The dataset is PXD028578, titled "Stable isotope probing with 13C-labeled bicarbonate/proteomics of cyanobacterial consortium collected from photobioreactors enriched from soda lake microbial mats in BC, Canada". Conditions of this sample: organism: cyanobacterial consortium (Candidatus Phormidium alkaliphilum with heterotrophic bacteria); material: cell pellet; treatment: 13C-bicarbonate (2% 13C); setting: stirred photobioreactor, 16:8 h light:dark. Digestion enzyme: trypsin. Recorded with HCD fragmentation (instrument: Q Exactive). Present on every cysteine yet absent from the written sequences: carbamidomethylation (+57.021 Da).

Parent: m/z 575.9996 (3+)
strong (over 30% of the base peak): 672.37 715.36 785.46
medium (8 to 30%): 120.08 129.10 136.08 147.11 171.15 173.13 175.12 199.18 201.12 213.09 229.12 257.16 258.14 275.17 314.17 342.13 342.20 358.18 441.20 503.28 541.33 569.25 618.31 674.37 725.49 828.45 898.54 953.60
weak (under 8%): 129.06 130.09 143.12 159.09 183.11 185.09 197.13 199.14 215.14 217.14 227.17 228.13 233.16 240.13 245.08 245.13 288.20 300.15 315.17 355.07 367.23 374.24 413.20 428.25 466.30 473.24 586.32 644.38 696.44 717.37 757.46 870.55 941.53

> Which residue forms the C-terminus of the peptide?
Lysine (K)

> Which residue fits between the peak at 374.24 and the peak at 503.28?
Delta = 129.04; match: glutamate (E) (residue mass 129.04).

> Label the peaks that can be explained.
{"129.10": "y1-18", "130.09": "y1-17", "147.11": "y1", "183.11": "b2-17", "185.09": "int(PD-28)", "199.18": "int(LI-28)", "201.12": "int(DL-28)", "213.09": "int(PD)", "217.14": "int(IM-28)", "227.17": "int(LI)", "228.13": "int(VQ)", "229.12": "int(DL)", "245.08": "int(DE)", "245.13": "int(IM)", "257.16": "y2-18", "258.14": "y2-17", "275.17": "y2", "300.15": "int(ADL)", "315.17": "b3", "342.13": "int(PDE)", "342.20": "int(DLI)", "358.18": "y6^2", "374.24": "y3", "428.25": "b4", "441.20": "int(PDEV)", "473.24": "int(DLIM)", "503.28": "y4", "541.33": "b5", "569.25": "int(PDEVQ)", "618.31": "y5", "644.38": "a6", "672.37": "b6", "715.36": "y6", "757.46": "a7", "785.46": "b7", "828.45": "y7", "898.54": "b8", "941.53": "y8"}

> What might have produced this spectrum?
KADLIMILLPDEVQK
Assignment confidence: 99%
Competing matches: none